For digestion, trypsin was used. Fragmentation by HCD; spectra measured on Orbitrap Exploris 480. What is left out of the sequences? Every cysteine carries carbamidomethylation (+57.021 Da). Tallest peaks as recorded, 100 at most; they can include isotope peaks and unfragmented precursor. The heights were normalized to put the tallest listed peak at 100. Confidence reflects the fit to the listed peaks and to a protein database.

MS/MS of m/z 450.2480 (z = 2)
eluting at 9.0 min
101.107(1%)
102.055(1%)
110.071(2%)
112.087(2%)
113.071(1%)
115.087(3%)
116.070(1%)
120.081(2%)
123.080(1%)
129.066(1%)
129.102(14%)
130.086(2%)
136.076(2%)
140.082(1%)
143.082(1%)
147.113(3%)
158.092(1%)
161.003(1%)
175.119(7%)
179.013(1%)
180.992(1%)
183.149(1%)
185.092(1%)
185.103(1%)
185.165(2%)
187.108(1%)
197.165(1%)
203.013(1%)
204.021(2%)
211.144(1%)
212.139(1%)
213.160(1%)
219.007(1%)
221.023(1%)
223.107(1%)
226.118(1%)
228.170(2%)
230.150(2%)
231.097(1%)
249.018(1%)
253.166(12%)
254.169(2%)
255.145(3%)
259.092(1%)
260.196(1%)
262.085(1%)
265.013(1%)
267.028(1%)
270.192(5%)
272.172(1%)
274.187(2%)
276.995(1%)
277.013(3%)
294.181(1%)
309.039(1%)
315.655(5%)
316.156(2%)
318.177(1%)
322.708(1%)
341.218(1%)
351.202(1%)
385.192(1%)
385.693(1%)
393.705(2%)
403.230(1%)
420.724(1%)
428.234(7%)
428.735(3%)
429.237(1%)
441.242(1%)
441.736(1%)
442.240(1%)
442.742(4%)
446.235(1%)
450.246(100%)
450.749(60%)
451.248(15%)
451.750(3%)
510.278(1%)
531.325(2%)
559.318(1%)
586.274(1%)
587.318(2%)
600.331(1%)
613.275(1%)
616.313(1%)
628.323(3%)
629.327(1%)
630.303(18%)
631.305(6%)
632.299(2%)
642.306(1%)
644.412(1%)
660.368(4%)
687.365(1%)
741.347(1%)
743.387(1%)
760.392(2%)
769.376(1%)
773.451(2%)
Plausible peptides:
1) LRPCTPR, 98%
Molecular formula: C37H66N14O10S; Precursor mass error: +0.8 ppm; Bond coverage: 4 of 6
Interpreted peaks: 112.09 imm R-17, 158.09 y1-17, 175.12 y1, 253.17 b2-17, 254.17 b2-17+i, 255.15 y2-17, 270.19 b2, 272.17 y2, 315.66 y5^2, 316.16 y5^2+i, 385.19 y6-17^2, 385.69 y6-17^2+i, 393.71 y6^2, 441.24 prec-18^2, 441.74 prec-17^2, 442.24 prec-17^2+i, 450.25 prec^2, 450.75 prec^2+i, 451.25 prec^2+2i, 451.75 prec^2+3i, 600.33 a5, 613.28 y5-17, 628.32 b5, 629.33 b5+i, 630.30 y5, 631.31 y5+i, 769.38 y6-17